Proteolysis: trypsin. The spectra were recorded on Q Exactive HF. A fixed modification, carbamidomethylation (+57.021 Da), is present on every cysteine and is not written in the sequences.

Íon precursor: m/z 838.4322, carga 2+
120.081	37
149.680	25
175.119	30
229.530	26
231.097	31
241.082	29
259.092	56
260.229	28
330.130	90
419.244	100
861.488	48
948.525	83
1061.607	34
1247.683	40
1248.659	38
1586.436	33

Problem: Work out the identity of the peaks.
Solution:
175.119,y1
419.244,y3
861.488,y7
948.525,y8
1061.607,y9
1247.683,y11
259.092,b2
330.130,b3
241.082,b2-H2O
231.097,a2

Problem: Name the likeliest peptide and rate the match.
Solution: EEAVADLSTILDMLR 99%